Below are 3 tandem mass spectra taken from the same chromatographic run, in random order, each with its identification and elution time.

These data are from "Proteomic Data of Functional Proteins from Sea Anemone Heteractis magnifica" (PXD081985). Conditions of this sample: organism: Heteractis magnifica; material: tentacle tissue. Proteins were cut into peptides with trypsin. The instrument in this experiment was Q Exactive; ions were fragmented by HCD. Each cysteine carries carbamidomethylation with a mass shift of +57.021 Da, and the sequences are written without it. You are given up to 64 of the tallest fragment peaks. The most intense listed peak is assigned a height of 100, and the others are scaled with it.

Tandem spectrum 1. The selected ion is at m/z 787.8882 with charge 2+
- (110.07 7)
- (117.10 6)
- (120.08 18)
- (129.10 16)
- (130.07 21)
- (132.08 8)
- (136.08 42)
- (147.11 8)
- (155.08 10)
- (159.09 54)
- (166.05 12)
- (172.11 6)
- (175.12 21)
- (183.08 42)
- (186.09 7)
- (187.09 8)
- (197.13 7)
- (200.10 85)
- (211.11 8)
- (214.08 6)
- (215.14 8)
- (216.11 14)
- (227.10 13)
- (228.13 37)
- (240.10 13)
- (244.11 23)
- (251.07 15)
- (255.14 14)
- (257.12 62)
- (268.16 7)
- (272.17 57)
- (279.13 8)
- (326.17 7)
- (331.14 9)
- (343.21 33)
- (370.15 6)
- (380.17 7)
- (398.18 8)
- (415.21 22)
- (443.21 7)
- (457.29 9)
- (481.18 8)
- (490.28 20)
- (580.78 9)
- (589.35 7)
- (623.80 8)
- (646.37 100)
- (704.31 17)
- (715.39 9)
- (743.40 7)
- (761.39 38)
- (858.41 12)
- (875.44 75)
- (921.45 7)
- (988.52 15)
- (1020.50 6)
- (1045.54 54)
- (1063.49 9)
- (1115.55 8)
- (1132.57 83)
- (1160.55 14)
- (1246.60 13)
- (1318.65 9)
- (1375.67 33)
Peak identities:
- 120.08: F immonium
- 159.09: W immonium
- 172.11: a2
- 175.12: y1
- 183.08: b2-NH3
- 186.09: internal QG
- 200.10: b2
- 216.11: internal GW-CO
- 228.13: internal IN
- 240.10: b3-NH3
- 244.11: internal GW
- 255.14: y2-NH3
- 257.12: b3
- 272.17: y2
- 331.14: internal GWS
- 343.21: y3
- 415.21: a4
- 443.21: b4
- 490.28: y4
- 589.35: y5
- 646.37: y6
- 761.39: y7
- 858.41: y8-NH3
- 875.44: y8
- 988.52: y9
- 1045.54: y10
- 1115.55: y11-NH3
- 1132.57: y11
- 1318.65: y12
- 1375.67: y13
Candidates, best first:
1. AQGWSGINN(+0.98)GVFAPR [high]
RT: 40.3 min

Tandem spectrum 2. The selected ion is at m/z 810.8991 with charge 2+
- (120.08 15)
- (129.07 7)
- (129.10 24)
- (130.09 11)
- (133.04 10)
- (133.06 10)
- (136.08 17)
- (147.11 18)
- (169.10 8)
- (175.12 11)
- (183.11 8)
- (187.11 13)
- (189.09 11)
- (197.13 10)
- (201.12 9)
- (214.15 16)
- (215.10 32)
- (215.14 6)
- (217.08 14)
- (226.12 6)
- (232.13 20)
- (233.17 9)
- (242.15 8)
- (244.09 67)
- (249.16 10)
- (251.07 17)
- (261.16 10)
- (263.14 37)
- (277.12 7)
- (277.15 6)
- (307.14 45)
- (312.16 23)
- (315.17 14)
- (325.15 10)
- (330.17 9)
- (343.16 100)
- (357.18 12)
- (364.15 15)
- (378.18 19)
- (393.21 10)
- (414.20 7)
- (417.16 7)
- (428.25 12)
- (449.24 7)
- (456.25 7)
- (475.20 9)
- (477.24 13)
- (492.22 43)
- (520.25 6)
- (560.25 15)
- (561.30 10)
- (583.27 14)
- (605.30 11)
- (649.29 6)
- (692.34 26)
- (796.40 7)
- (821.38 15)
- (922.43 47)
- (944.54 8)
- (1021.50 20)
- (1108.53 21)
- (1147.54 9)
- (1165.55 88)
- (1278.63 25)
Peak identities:
- 129.10: y1-H2O
- 130.09: y1-NH3
- 133.04: C(cam) immonium
- 147.11: y1
- 183.11: internal VT-H2O
- 187.11: a2
- 189.09: internal ES-CO
- 201.12: internal VT
- 214.15: internal QI-CO
- 215.10: b2
- 217.08: internal ES
- 242.15: internal QI
- 244.09: internal N(+0.98)Q
- 307.14: y2
- 312.16: internal VTE-H2O
- 315.17: a3
- 325.15: b3-H2O
- 330.17: internal VTE
- 343.16: b3
- 357.18: internal N(+0.98)QI
- 378.18: y3
- 414.20: internal N(+0.98)QIG
- 475.20: y4-NH3
- 492.22: y4
- 583.27: b6-NH3
- 605.30: y5
- 692.34: y6
- 821.38: y7
- 922.43: y8
- 1021.50: y9
- 1108.53: y10
- 1147.54: y11-H2O
- 1165.55: y11
- 1278.63: y12
Candidates, best first:
1. VN(+0.98)QIGSVTESINACK [high]
RT: 26.1 min

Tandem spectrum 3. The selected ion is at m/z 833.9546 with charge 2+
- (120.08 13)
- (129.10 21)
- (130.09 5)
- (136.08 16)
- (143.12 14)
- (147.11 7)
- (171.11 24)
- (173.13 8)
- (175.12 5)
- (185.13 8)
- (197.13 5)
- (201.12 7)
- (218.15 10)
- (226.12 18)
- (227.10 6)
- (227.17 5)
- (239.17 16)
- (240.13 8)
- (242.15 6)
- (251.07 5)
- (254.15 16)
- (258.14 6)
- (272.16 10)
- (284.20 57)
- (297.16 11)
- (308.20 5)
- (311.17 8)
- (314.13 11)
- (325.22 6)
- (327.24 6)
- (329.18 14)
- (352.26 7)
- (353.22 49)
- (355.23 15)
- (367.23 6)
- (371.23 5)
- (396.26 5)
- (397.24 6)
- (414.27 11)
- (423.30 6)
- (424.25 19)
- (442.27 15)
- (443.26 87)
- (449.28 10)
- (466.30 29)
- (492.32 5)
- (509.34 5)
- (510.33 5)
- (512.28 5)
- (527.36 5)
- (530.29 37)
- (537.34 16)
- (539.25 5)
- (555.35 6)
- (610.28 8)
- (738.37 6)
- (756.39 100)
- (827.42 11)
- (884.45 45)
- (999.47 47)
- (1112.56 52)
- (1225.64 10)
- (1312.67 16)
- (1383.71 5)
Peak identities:
- 129.10: y1-H2O
- 130.09: y1-NH3
- 143.12: a2
- 147.11: y1
- 171.11: b2
- 185.13: internal LA
- 201.12: y2-NH3
- 218.15: y2
- 226.12: internal PQ
- 227.10: internal PE
- 227.17: internal LL
- 254.15: internal LAS-H2O
- 272.16: internal LAS
- 284.20: b3
- 297.16: internal PQA
- 314.13: internal PES
- 327.24: a4
- 329.18: y3-NH3
- 355.23: b4
- 414.27: a5
- 424.25: b5-H2O
- 442.27: b5
- 443.26: y4
- 512.28: y5-H2O
- 527.36: a6
- 530.29: y5
- 537.34: b6-H2O
- 555.35: b6
- 610.28: internal PESPQA
- 738.37: y7-H2O
- 756.39: y7
- 827.42: y8
- 884.45: y9
- 999.47: y10
- 1112.56: y11
- 1225.64: y12
- 1312.67: y13
- 1383.71: y14
Candidates, best first:
1. GLLASIIDGAPESPQAK [high]
RT: 50.2 min